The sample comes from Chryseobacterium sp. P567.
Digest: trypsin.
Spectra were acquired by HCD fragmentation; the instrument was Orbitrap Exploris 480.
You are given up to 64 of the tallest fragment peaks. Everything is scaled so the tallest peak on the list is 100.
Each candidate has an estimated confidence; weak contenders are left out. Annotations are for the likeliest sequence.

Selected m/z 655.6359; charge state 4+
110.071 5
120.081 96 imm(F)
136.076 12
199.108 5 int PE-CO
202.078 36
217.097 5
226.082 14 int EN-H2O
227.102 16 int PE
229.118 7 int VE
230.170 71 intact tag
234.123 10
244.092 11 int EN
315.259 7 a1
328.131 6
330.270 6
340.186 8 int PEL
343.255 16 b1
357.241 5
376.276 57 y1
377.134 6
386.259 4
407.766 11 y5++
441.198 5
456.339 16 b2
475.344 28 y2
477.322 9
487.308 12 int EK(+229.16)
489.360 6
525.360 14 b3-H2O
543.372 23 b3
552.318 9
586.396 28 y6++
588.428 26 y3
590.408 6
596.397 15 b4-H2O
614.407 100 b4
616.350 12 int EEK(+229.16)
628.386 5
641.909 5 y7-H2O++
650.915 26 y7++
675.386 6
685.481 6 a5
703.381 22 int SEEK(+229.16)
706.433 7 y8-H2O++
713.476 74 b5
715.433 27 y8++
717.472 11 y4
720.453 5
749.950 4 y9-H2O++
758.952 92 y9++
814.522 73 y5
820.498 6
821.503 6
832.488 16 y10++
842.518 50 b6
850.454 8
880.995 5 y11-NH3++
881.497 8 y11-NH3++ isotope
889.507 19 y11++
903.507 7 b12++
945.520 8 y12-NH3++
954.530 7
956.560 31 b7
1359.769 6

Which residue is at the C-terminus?
The residue is lysine (K).

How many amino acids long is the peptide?
It has 17 residues.

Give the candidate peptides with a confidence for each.
(+229.16)-IISAVENFSEEK(+229.16)PELVK(+229.16) [near certain, 99%]